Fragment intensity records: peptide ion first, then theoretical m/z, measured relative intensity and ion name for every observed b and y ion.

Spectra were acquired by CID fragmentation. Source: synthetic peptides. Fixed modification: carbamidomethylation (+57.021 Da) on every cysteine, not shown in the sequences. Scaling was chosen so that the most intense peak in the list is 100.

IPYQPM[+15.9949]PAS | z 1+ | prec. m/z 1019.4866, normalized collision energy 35
374.207	1	b3
421.175	1	y4
502.266	37	b4
518.228	100	y5
599.319	3	b5
646.286	5	y6
746.354	52	b6
809.350	4	y7
843.407	2	b7
906.403	15	y8
914.444	62	b8

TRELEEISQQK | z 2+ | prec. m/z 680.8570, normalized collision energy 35
258.156	22	b2
275.171	9	y2
315.166	1	b5^2+
379.688	2	b6^2+
387.199	8	b3
403.230	4	y3
436.230	3	b7^2+
479.746	5	b8^2+
490.262	47	y4
500.283	9	b4
543.775	2	b9^2+
552.283	2	y9^2+
603.346	29	y5
607.804	5	b10^2+
629.325	42	b5
630.333	9	y10^2+
732.389	24	y6
758.368	79	b6
861.431	11	y7
871.452	100	b7
958.484	36	b8
974.515	9	y8
1086.543	72	b9
1103.558	13	y9
1214.601	45	b10

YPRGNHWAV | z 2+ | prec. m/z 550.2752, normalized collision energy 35
189.123	1	y2
261.123	1	b2
342.167	1	y6^2+
363.178	3	b6^2+
375.203	4	y3
417.224	1	b3
420.217	1	y7^2+
456.217	65	b7^2+
468.744	3	y8^2+
474.246	1	b4
491.736	100	b8^2+
512.262	2	y4
588.289	2	b5
626.305	1	y5
683.326	1	y6
725.348	18	b6
839.427	1	y7
911.427	1	b7
936.480	1	y8
982.464	1	b8

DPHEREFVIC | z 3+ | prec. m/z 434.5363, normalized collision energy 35
175.577	1	b3^2+
179.048	51	y1
213.087	1	b2
240.098	1	b4^2+
292.133	12	y2
318.148	1	b5^2+
350.146	1	b3
382.670	1	b6^2+
391.201	2	y3
412.210	1	y6^2+
456.204	7	b7^2+
476.731	1	y7^2+
479.188	1	b4
505.738	62	b8^2+
538.269	1	y4
545.261	3	y8^2+
562.280	100	b9^2+
593.787	1	y9^2+
635.290	1	b5
667.312	1	y5
764.332	1	b6
823.413	1	y6
911.401	1	b7
952.456	1	y7
1010.469	4	b8

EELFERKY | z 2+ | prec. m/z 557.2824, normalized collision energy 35
182.081	7	y1
259.092	24	b2
298.164	1	y4^2+
310.176	6	y2
371.698	21	y5^2+
372.177	21	b3
402.698	1	b6^2+
428.240	86	y6^2+
466.277	100	y3
466.745	100	b7^2+
492.761	30	y7^2+
519.245	4	b4
595.320	41	y4
648.288	8	b5
742.388	62	y5
804.389	8	b6
855.472	41	y6
932.484	11	b7
984.515	1	y7

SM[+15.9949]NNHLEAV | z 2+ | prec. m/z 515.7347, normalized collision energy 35
189.123	15	y2
235.075	3	b2
318.166	1	y3
349.118	1	b3
357.155	2	b6^2+
398.701	2	y7^2+
421.677	11	b7^2+
431.250	3	y4
457.195	100	b8^2+
463.161	2	b4
472.219	2	y8^2+
568.309	1	y5
600.219	5	b5
682.352	1	y6
713.304	7	b6
796.395	8	y7
842.346	46	b7
913.383	17	b8
943.430	1	y8

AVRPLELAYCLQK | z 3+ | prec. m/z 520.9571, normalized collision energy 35
147.113	1	y1
171.113	1	b2
269.179	1	b5^2+
274.647	1	y4^2+
275.171	2	y2
327.214	1	b3
333.700	6	b6^2+
356.178	15	y5^2+
388.255	3	y3
390.242	28	b7^2+
391.697	15	y6^2+
424.267	1	b4
425.761	100	b8^2+
448.239	16	y7^2+
507.293	12	b9^2+
512.760	1	y8^2+
537.351	2	b5
548.286	11	y4
569.302	1	y9^2+
587.308	7	b10^2+
617.829	1	y10^2+
643.850	12	b11^2+
666.393	18	b6
695.879	5	y11^2+
707.879	51	b12^2+
711.349	51	y5
745.413	1	y12^2+
779.477	14	b7
782.387	17	y6
850.515	9	b8
895.471	3	y7
1013.578	1	b9
1024.513	1	y8
1173.609	1	b10
1286.693	1	b11